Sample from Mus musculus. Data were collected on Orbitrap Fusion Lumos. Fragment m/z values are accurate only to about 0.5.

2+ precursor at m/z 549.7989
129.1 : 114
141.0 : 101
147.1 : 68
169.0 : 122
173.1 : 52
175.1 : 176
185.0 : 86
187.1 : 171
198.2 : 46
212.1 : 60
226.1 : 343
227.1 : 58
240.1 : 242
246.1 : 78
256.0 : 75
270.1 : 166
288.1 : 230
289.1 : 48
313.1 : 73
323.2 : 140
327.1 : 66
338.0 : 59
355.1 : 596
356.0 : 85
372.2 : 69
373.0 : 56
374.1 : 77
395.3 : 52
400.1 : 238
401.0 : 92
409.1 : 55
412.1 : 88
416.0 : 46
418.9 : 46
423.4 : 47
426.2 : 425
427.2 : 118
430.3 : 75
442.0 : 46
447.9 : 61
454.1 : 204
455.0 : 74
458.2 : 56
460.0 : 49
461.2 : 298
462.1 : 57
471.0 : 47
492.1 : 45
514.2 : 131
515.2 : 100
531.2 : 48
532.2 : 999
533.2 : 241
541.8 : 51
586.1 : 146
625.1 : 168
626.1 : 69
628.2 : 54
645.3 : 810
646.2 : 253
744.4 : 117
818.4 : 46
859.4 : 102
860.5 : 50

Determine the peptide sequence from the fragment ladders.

For the precursor at m/z 549.7989 in charge state 2+, the neutral mass is 1097.583 Da.

y series, C-terminal residue first, counted from water plus a proton (19.018):
y1 175.1: +156.1 = R
y2 246.1: +71.0 = A
y3 374.1: +128.0 = K/Q
y4 461.2: +87.1 = S
y5 532.2: +71.0 = A
y6 645.3: +113.1 = L/I
y7 744.4: +99.1 = V
y8 859.4: +115.0 = D
MH+ minus the last y ion: 239.2 = residues not identified by this step

b ions, from the N-terminus, starting at a proton (1.007):
b(n) 240.1: +239.1 = residues not identified by this step
b(n) 355.1: +115.0 = D
b(n) 454.1: +99.0 = V

So far the sequence reads {239.1}DVLAS(K/Q)AR, with masses in place of the unread parts. Any L could be I.

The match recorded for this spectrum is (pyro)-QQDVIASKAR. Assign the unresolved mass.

Gap 239.1 -> (pyro)-QQ (239.091)
Calculated mass 1097.583 Da; observed 1097.583 Da.

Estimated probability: 99%
Annotation:
y1: 175.1
a2: 212.1
b2: 240.1
y2: 246.1
y6 2+: 323.2
a3: 327.1
b3-NH3: 338.0
b3: 355.1
b3 isotope: 356.0
y3: 374.1
a4: 426.2
y8 2+: 430.3
b4: 454.1
b4 isotope: 455.0
y4: 461.2
y4 isotope: 462.1
y5-H2O: 514.2
y5: 532.2
y5 isotope: 533.2
y6-NH3: 628.2
y6: 645.3
y6 isotope: 646.2
y7: 744.4
y8: 859.4
y8 isotope: 860.5